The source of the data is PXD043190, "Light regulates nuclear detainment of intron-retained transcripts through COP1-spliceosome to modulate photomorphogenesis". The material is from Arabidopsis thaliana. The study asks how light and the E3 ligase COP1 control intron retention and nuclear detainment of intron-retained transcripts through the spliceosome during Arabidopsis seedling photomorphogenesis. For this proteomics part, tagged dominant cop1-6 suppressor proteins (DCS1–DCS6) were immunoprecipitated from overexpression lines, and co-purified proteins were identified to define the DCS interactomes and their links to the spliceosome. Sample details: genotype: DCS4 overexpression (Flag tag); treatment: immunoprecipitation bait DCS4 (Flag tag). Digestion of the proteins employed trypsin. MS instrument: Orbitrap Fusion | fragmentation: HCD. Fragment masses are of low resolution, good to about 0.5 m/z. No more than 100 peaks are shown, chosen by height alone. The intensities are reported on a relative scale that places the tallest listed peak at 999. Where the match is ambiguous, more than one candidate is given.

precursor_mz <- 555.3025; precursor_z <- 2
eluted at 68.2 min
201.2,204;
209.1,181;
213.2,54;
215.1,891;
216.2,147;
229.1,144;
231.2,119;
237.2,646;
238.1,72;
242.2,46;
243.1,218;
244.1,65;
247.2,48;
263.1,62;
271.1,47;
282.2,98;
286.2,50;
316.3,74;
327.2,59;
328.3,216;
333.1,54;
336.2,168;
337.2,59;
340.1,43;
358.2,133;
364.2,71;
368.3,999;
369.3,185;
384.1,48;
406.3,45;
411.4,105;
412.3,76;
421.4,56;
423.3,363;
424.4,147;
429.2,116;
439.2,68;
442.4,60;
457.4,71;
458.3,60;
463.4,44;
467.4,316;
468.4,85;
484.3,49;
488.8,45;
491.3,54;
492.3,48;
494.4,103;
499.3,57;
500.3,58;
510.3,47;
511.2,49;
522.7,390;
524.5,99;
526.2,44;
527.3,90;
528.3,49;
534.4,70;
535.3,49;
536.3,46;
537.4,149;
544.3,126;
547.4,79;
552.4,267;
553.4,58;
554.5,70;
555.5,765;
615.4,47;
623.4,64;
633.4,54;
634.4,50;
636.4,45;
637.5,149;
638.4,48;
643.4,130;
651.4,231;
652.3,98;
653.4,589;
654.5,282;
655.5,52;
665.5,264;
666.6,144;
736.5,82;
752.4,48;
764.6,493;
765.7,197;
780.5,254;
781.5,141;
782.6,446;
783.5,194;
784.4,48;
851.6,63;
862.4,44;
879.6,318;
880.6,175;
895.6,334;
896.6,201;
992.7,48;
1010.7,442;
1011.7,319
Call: VDLEWVHVL
Assignment confidence: 0.99
Monoisotopic mass: 1108.5917 Da
Specificity: one end was not made by the enzyme
Order taken from the database: V8-L9
Fragment matches: y2-H2O (213.2) | b2 (215.1) | y2 (231.2) | b3 (328.3) | y3 (368.3) | y3 M+1 (369.3) | b4 (457.4) | y4 (467.4) | y4 M+1 (468.4) | b5 (643.4) | y5 (653.4) | y5 M+1 (654.5) | y6 (782.6) | y6 M+1 (783.5) | b7 (879.6) | b7 M+1 (880.6) | y7 (895.6) | y7 M+1 (896.6) | y8 (1010.7) | y8 M+1 (1011.7)